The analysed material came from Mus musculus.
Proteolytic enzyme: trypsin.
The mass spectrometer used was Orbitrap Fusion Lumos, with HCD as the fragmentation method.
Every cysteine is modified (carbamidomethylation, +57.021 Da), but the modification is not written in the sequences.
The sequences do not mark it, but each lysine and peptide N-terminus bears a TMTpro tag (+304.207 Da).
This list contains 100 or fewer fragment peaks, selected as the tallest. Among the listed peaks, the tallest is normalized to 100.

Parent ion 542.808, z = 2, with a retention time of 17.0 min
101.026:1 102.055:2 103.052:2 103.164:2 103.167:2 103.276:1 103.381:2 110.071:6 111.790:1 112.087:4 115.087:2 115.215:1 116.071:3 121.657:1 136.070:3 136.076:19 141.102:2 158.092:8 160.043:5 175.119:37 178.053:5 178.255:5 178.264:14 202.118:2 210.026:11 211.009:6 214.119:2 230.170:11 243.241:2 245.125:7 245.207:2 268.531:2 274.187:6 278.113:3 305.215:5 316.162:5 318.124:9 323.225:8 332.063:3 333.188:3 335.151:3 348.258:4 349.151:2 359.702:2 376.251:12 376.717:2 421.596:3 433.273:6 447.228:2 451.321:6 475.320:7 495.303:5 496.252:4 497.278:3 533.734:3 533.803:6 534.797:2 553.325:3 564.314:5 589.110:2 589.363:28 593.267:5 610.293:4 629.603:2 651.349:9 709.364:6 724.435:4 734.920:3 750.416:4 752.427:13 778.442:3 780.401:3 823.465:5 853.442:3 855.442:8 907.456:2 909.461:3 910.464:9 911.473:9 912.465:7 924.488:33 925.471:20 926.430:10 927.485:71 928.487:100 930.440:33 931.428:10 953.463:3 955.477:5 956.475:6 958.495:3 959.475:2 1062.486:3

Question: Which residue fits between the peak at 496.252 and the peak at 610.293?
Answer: Subtraction gives 114.041, which matches the residue mass of asparagine (N) (114.043).

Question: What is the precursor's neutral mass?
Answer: Multiplying (m/z − 1.00728) by 2 gives a neutral mass of 1083.601 Da.

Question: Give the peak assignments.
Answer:
- 175.119: y1 +R
- 333.188: y3 +AS
- 496.252: y4 +Y
- 610.293: y5 +N
- 709.364: y6 +V
- 376.251: b1 +A
- 475.320: b2 +V
- 589.363: b3 +N
- 752.427: b4 +Y
- 823.465: b5 +A
- 158.092: y1-NH3
- 245.125: y2-NH3
- 316.162: y3-NH3
- 593.267: y5-NH3
- 348.258: a1
- 724.435: a4
- 533.803: parent-H2O^2+
- 349.151: internal-NYA
- 112.087: R-NH3 immonium
- 136.076: Y immonium
- 305.215: whole tag

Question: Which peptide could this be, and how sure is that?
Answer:
1. AVNYASR (0.99)